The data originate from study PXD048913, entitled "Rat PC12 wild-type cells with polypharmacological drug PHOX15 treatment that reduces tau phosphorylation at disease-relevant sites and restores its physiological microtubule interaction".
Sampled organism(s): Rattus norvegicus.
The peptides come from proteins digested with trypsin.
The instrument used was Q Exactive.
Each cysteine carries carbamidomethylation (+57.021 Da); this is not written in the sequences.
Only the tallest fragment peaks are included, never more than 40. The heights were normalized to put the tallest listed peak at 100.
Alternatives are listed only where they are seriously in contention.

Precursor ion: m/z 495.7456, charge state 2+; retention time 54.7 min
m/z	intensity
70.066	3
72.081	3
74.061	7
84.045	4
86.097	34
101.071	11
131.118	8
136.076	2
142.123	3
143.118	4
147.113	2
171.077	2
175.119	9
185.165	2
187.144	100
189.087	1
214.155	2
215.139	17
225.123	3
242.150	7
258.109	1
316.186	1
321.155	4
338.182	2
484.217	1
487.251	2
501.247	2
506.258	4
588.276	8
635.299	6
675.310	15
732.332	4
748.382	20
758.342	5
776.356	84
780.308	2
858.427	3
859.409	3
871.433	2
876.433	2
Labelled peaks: 175.119 is y1, 338.182 is y2, 501.247 is y3, 588.276 is y4, 675.310 is y5, 776.356 is y6, 215.139 is b2, 316.186 is b3, 321.155 is y2-NH3, 484.217 is y3-NH3, 758.342 is y6-H2O, 871.433 is y7-H2O, 635.299 is b6-H2O, 74.061 is a1, 187.144 is a2, 171.077 is int. TS-H2O, 189.087 is int. TS, 86.097 is immonium L/I, 136.076 is immonium Y
Best match: TITSSYYR
Conf.: 90%
Lower-ranked matches: nothing close
PTMs: none
Elemental formula: C44H67N11O15
Error: -5.2 ppm
Bonds covered: 6 of 7
Observed mass: 989.477 Da
Order not shown by the fragments: T1-I2